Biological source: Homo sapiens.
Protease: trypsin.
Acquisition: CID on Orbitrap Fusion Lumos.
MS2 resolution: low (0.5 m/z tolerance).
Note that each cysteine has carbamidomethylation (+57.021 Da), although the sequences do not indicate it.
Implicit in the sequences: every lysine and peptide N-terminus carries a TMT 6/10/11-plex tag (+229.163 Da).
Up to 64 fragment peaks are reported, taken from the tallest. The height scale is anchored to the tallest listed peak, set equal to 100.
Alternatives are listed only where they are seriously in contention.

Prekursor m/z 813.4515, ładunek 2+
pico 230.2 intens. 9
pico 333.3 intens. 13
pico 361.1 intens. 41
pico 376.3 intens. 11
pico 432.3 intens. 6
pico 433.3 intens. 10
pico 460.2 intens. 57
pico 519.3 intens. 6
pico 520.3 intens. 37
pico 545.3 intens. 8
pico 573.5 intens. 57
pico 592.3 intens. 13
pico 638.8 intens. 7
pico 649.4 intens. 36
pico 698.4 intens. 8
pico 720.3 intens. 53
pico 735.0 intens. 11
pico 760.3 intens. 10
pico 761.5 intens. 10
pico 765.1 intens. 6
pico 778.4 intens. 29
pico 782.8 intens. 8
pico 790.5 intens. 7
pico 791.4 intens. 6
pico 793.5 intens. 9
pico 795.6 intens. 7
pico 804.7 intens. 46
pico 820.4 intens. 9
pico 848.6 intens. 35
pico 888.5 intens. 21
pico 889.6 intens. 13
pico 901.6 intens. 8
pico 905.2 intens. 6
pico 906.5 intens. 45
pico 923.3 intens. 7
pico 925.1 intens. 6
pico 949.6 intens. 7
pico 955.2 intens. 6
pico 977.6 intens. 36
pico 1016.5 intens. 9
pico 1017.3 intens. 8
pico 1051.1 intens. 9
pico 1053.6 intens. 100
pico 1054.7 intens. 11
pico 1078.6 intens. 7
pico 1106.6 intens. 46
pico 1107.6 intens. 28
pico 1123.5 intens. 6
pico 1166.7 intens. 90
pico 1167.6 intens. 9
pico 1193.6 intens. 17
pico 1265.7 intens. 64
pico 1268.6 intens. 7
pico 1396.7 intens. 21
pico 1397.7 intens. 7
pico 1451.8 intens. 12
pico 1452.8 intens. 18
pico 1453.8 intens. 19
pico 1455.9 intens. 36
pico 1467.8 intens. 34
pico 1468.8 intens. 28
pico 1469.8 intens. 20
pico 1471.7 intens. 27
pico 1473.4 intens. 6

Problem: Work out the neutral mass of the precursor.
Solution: Multiplying (m/z − 1.00728) by 2 gives a neutral mass of 1624.888 Da.

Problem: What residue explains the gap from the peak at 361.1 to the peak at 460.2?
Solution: The gap amounts to 99.1; the matching residue is valine (V) at residue mass 99.1.

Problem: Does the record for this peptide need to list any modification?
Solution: No, there is none to report.

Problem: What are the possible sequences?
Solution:
  MVLFQEESGK (confidence 0.99)

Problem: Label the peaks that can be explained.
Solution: 333.3: a1, 361.1: b1, 376.3: y1, 432.3: a2, 433.3: y2, 460.2: b2, 520.3: y3, 545.3: a3, 573.5: b3, 649.4: y4, 720.3: b4, 760.3: y5-H2O, 778.4: y5, 804.7: precursor-H2O++, 848.6: b5, 888.5: y6-H2O, 889.6: y6-H2O isotope, 906.5: y6, 949.6: a6, 977.6: b6, 1053.6: y7, 1054.7: y7 isotope, 1078.6: a7, 1106.6: b7, 1107.6: b7 isotope, 1166.7: y8, 1167.6: y8 isotope, 1193.6: b8, 1265.7: y9

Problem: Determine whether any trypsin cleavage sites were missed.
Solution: None present.